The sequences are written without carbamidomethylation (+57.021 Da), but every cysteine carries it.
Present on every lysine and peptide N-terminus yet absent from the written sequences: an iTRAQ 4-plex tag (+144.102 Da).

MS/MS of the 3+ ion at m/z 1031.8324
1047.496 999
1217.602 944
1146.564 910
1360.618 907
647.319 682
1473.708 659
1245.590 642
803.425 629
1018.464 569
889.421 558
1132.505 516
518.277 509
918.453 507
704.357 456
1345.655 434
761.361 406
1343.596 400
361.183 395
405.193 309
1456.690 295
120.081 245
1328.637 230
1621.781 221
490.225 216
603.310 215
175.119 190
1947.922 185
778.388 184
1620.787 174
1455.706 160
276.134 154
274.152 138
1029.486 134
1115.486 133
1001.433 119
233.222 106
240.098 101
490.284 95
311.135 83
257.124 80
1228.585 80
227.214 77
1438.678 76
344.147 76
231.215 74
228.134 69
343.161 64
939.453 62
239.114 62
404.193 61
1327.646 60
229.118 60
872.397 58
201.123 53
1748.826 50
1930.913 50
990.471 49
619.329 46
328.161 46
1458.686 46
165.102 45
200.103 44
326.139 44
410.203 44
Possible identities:
1. EMLENQENLDLFQQAVEDVTLEGER | 0.99
PTMs: only the fixed ones
Molecular formula: C128[13C]3H209N34[15N]O49S
Precursor mass error: +0.8 ppm
Intensity explained: 88%
Bond coverage: 22 of 24
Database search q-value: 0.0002
Protein match: tRNA uridine 5-carboxymethylaminomethyl modification enzyme MnmG (mnmG, Q5F5Y0)
Location: 113-137
Neutral mass: 3092.475 Da
Residues whose order the peaks leave open: F12-Q13, G23-E24
Ion assignments: y9 1047.496 | y11 1217.602 | y10 1146.564 | b10 1360.618 | b4 647.319 | b11 1473.708 | b9 1245.590 | y7 803.425 | b7 1018.464 | b6 889.421 | b8 1132.505 | b3 518.277 | y8 918.453 | y6 704.357 | y12 1345.655 | b5 761.361 | b10-NH3 1343.596 | y3 361.183 | b2 405.193 | immonium F 120.081 | y12-NH3 1328.637 | y4 490.225 | y5 603.310 | y1 175.119 | b15 1947.922 | FQ internal 276.134 | b1 274.152 | y9-H2O 1029.486 | b8-NH3 1115.486 | b7-NH3 1001.433 | a3 490.284 | QQ internal 257.124 | VED internal 344.147 | NL internal 228.134 | NLD internal 343.161 | FQQ internal 404.193 | y12-H2O 1327.646 | LD internal 229.118 | b6-NH3 872.397 | VT internal 201.123 | b13 1748.826 | b15-NH3 1930.913 | a7 990.471 | QQA internal 328.161 | QA internal 200.103

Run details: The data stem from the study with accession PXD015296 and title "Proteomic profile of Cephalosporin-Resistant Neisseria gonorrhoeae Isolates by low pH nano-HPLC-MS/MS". Species: Neisseria gonorrhoeae. Sample details: material: cells; medium: GC agar; time: 20 h growth; extract: whole-cell lysate, tryptic peptides; itraq channels: reference strain ATCC 49226 (114) and three cephalosporin-resistant clinical isolates (115, 116, 117). Enzyme used for proteolysis: trypsin. The mass spectrometer used for acquisition was Q Exactive.